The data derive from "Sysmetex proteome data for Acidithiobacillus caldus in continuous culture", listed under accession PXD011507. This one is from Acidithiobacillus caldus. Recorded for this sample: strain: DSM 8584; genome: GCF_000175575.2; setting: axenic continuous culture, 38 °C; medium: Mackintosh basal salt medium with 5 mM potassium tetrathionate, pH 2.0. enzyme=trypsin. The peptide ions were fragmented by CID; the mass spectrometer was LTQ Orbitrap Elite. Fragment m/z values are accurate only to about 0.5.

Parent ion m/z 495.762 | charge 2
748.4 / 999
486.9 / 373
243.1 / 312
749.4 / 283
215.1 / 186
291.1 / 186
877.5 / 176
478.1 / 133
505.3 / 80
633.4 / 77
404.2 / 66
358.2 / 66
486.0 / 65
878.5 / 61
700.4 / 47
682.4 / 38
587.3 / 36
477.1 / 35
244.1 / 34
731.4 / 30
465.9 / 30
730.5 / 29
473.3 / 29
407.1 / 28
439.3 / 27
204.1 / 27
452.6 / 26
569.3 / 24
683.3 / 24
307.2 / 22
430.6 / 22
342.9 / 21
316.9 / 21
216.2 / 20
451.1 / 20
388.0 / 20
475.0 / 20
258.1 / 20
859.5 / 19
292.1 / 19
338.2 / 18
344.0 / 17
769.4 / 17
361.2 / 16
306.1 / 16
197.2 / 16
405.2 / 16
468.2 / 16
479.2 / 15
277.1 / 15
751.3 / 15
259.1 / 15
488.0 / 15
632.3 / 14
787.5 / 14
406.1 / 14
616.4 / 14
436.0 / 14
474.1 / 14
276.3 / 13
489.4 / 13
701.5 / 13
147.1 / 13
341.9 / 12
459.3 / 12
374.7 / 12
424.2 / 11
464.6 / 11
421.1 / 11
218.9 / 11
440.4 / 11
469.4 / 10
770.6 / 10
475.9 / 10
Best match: IEDQTISGK (confidence 99%)
PTMs: none
Molecular formula: C41H71N11O17
Calculated monoisotopic mass: 989.5029 Da
Intensity explained: 75%
Backbone bonds with an ion: 7 of 8
Protein: Aspartyl/glutamyl-tRNA(Asn/Gln) amidotransferase subunit B (gatB, A0A1E7YM03)
Organism: Acidithiobacillus caldus
Neutral mass: 989.509 Da
Stretches of unproven order: G8-K9
Ions assigned: y2 = 204.1, y3 = 291.1, y4 = 404.2, y5 = 505.3, y6 = 633.4, y7 = 748.4, y8 = 877.5, y8^2 = 439.3, b2 = 243.1, b3 = 358.2, b5 = 587.3, b6 = 700.4, y7-H2O = 730.5, y7-NH3 = 731.4, b5-H2O = 569.3, b6-H2O = 682.4, a2 = 215.1, parent-H2O^2 = 486.9, y4 M+1 = 405.2, b6 M+1 = 701.5, y7 M+1 = 749.4, y8 M+1 = 878.5